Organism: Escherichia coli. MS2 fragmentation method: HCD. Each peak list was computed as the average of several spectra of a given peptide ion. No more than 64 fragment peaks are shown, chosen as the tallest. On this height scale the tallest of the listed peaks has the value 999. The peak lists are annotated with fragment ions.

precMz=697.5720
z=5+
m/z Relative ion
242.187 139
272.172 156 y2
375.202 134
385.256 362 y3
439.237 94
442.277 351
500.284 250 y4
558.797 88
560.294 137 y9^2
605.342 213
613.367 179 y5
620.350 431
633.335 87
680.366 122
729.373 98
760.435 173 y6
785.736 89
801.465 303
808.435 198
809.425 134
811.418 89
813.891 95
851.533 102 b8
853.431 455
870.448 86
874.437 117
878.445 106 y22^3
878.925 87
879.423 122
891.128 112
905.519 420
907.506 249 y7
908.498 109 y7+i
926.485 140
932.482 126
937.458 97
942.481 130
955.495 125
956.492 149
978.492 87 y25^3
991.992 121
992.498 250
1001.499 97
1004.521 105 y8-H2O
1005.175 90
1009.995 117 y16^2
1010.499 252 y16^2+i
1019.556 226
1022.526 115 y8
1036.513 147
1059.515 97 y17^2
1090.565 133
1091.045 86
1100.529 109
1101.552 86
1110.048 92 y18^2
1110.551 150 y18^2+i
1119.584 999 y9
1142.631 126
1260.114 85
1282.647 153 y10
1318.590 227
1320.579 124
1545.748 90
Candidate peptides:
1. VLLKPATQLSN[Deamidated]VTVHDLYAHYPDFFIDIPR (0.90)
Modified residues: deamidation on N11 | Molecular formula: C164H247N39O45 | Monoisotopic mass: 3482.8238 Da | Explained intensity: 37% | Source protein: Glutathione-regulated potassium-efflux system ancillary protein KefG (kefG, P0A756) | Taxon: Escherichia coli | Order not shown by the fragments: V1-P5, A6-Q8, L9-V12, H15-H20, P29-R30